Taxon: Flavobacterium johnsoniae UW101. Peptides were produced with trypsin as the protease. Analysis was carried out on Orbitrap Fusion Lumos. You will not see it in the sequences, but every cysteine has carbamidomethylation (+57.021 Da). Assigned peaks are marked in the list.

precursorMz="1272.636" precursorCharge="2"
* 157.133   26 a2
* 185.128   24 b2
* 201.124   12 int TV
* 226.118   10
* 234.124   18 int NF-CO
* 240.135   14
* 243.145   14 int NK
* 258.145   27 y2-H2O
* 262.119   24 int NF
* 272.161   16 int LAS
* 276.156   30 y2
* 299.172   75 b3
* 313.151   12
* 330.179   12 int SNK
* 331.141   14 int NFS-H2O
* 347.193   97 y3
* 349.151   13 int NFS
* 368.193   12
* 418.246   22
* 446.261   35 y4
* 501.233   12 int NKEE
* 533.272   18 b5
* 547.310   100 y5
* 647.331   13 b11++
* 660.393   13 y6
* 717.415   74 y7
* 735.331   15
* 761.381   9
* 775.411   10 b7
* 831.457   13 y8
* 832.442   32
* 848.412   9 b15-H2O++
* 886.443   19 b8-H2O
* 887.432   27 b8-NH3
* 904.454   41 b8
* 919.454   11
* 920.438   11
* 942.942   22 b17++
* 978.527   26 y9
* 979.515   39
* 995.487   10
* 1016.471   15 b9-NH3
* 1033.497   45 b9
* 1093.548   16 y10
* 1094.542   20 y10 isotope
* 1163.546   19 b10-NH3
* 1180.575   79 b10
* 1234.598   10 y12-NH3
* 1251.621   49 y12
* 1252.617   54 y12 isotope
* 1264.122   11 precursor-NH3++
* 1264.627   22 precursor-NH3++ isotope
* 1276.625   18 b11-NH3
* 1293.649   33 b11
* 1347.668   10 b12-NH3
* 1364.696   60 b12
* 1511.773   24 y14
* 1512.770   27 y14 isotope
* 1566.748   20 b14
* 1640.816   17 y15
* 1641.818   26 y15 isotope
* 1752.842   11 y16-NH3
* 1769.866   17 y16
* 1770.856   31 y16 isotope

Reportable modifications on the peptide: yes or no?
No, there is none to report.

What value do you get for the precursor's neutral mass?
2543.257 Da, the result of (m/z minus 1.00728) times 2.

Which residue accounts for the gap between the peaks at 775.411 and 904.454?
A gap of 129.043 fits glutamate (E), residue mass 129.043.

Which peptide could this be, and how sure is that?
  AINFSNKEEFLASDFNGITVAEK (prob. 99%)

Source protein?
Elongation factor Ts (tsf, A5FJI4), residues 102 to 124.

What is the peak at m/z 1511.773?
The annotation at m/z 1511.773 is y14, which stands for the last 14 residues (FLASDFNGITVAEK), charge 1+.

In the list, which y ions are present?
y2, y3, y4, y5, y6, y7, y8, y9, y10, y12, y14, y15 and y16.

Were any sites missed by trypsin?
1 altogether: after K7.